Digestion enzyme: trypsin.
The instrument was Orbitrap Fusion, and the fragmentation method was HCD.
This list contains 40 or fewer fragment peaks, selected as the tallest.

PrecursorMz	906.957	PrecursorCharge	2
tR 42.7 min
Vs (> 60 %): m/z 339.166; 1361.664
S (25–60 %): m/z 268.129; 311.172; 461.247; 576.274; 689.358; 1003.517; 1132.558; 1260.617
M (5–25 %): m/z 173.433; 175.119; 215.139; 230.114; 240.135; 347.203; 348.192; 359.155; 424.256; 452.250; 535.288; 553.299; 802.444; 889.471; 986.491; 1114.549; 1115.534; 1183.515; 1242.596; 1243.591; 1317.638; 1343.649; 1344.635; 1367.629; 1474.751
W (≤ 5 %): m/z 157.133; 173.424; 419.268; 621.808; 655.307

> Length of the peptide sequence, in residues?
17 residues long.

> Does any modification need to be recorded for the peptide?
Yes, it has cyclisation to pyroglutamate on the N-terminus.

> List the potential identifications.
[Gln->pyro-Glu]-QGVAITQENSLLDNTAR (99%)

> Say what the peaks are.
y1 at 175.12 | internal-IT at 215.14 | internal-TQ at 230.11 | a3 at 240.14 | b3 at 268.13 | a4 at 311.17 | b4 at 339.17 | y3 at 347.20 | internal-TQE at 359.16 | a5 at 424.26 | b5 at 452.25 | y4 at 461.25 | b6-H2O at 535.29 | b6 at 553.30 | y5 at 576.27 | y11-H2O++ at 621.81 | y6 at 689.36 | y7 at 802.44 | y8 at 889.47 | y9-NH3 at 986.49 | y9 at 1003.52 | y10-H2O at 1114.55 | y10-NH3 at 1115.53 | y10 at 1132.56 | y11-NH3 at 1243.59 | y11 at 1260.62 | y12-H2O at 1343.65 | y12-NH3 at 1344.64 | y12 at 1361.66 | y13 at 1474.75

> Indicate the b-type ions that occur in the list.
b3, b4, b5 and b6.

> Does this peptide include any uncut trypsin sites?
Zero missed sites.

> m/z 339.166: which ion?
That peak, m/z 339.166, is b4: the first 4 residues (QGVA), charge 1+.